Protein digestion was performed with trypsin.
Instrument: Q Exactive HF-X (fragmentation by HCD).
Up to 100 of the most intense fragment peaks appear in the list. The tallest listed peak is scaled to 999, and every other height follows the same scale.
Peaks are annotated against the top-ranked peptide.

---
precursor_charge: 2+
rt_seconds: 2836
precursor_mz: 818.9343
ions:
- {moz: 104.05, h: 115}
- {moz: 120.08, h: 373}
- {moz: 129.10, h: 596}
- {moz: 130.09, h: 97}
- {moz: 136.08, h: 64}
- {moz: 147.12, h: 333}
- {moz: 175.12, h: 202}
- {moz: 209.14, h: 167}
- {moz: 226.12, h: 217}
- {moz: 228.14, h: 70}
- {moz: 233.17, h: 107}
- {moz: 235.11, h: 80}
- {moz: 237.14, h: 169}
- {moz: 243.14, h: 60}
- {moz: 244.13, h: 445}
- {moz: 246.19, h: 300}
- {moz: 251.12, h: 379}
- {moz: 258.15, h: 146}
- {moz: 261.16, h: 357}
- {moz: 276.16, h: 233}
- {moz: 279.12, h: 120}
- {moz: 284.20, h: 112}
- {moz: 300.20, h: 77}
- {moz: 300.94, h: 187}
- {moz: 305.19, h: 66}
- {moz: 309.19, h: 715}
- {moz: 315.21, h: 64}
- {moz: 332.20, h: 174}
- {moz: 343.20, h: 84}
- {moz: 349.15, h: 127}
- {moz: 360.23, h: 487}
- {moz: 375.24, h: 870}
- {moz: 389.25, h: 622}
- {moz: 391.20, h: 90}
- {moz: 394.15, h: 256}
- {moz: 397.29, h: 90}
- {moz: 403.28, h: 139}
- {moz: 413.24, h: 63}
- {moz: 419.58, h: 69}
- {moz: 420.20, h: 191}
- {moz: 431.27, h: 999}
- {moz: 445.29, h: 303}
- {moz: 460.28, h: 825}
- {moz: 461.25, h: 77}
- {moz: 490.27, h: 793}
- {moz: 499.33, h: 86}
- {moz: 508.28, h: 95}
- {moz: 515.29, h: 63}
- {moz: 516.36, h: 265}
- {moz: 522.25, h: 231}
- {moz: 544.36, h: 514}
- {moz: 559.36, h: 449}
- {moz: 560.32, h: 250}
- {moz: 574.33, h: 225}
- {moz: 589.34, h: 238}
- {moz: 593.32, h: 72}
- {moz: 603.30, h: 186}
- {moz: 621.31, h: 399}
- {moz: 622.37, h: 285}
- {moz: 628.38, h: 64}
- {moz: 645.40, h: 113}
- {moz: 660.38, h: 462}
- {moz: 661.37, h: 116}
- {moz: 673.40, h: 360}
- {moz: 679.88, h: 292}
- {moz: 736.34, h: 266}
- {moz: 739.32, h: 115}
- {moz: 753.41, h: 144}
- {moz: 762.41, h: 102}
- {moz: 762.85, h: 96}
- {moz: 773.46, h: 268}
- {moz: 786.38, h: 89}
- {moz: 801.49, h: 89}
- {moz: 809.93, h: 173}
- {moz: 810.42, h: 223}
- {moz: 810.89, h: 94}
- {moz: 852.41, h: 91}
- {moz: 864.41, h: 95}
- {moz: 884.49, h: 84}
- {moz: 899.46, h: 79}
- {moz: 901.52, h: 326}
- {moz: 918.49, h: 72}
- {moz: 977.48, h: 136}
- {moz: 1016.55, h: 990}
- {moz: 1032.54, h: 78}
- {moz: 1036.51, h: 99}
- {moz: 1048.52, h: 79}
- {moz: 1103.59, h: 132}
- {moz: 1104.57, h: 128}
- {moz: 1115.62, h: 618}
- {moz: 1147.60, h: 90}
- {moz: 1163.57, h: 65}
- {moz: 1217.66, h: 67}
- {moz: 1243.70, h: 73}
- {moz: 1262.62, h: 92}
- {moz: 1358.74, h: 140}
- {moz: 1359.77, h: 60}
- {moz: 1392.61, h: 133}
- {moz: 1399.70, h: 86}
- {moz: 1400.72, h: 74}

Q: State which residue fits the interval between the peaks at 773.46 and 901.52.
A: They sit 128.06 apart, and that matches glutamine (Q) (residue mass 128.06).

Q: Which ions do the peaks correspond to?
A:
immonium M 104.05
immonium F 120.08
y1 175.12
int(DK) 244.13
a2 251.12
b2 279.12
int(LAV) 284.20
int(DKV) 343.20
y3 375.24
int(FDK) 391.20
b3 394.15
y4 490.27
b4 522.25
y5 589.34
a5 593.32
b5-H2O 603.30
b5 621.31
y11++ 622.37
y6 660.38
y12++ 679.88
b6 736.34
y13++ 753.41
y7 773.46
prec-H2O++ 809.93
prec-NH3++ 810.42
b7 864.41
y8-NH3 884.49
y8 901.52
b8 977.48
y9 1016.55
b9 1048.52
y10 1115.62
b10 1147.60
b11 1262.62
y12 1358.74

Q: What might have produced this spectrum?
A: MFDKVDQLAVN[+0.9840]SIR (firm, 99%)